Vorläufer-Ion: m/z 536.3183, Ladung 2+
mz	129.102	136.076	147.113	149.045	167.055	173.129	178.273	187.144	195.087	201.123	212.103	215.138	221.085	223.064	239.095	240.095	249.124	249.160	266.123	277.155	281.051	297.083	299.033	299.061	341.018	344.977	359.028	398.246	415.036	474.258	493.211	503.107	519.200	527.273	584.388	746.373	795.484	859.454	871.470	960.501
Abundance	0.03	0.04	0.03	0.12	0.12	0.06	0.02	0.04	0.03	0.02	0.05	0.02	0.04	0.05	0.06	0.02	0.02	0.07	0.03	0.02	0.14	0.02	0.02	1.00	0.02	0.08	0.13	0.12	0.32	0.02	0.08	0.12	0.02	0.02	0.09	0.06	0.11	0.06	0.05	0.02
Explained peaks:
- 584.388: y5
- 795.484: y7 +PN
- 398.246: y7^2+
- 277.155: b2 +YL
- 249.160: a2
- 136.076: immonium Y
Proposed peptide: YLPNPALKR (prob. 85%); else other (prob. 15%)
Mods: none
Monoisotopic mass: 1070.6237 Da
Precursor mass error: -1.5 ppm
Backbone bonds with an ion: 2 of 8
Organism: Mus musculus
Residues the ladder does not order: Y1-L2, P3-N4, P5-R9
Probably co-isolated: ITIGQSPTEK (2+, m/z 537.29): y1 147.113, b2 215.138, y4 474.258, y7 746.373, y8 859.454, y9 960.501

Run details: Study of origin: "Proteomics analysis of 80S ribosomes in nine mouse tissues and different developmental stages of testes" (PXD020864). Sample organism: Mus musculus. The sample: material: liver; time: adult; extract: 80S ribosome (monosome) proteins. The protease used was trypsin. Acquisition details: instrument Orbitrap Fusion Lumos, fragmentation HCD.